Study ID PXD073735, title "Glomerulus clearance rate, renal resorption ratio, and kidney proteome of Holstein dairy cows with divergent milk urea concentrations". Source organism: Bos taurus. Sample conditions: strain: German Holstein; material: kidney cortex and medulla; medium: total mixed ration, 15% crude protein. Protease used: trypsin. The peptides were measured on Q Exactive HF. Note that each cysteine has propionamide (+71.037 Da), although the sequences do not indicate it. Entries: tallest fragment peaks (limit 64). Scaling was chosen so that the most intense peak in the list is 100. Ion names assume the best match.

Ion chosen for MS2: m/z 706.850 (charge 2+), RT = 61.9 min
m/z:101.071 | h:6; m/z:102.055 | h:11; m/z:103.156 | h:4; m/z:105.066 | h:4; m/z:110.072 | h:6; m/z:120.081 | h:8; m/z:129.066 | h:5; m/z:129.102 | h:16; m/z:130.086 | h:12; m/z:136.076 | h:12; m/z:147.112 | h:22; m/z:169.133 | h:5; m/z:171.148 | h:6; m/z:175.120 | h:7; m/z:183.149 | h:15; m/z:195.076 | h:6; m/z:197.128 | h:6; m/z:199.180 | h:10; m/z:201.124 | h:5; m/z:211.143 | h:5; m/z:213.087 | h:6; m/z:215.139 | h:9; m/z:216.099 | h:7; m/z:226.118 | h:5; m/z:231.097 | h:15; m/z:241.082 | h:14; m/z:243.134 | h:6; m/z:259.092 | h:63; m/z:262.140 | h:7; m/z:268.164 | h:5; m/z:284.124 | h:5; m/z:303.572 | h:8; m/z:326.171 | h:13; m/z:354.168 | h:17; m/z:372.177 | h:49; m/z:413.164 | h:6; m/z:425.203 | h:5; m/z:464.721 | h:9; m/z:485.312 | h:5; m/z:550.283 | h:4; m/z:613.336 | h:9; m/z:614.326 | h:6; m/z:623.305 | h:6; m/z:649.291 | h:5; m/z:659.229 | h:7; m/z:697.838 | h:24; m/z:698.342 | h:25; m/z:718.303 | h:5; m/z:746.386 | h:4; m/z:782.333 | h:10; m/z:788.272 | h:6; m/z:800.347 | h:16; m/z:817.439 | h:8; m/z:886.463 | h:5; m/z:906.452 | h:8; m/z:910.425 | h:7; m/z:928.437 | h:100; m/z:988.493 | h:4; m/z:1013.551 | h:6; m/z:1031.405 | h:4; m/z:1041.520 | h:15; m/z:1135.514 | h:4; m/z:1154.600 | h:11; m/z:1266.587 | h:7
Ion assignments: 102.055 (a_1) | 129.102 (y_1-H2O) | 130.086 (y_1-NH3) | 136.076 (imm. Y) | 147.112 (y_1) | 183.149 (internal-IP-CO) | 211.143 (internal-IP) | 215.139 (internal-EI-CO) | 231.097 (a_2) | 241.082 (b_2-H2O) | 243.134 (internal-EI) | 259.092 (b_2) | 262.140 (y_2) | 354.168 (b_3-H2O) | 372.177 (b_3) | 425.203 (y_3) | 464.721 (y_8²⁺) | 697.838 (precursor-H2O²⁺) | 698.342 (precursor-NH3²⁺) | 718.303 (y_6) | 910.425 (y_8-H2O) | 928.437 (y_8) | 988.493 (b_9) | 1041.520 (y_9) | 1154.600 (y_10) | 1266.587 (b_11)
Putative IDs:
1. EEIIPLAAEYDK with a sodium ion in place of a proton (+21.982 Da) (unlocalised) 0.90
Taxon: Bos taurus
Neutral mass: 1411.685 Da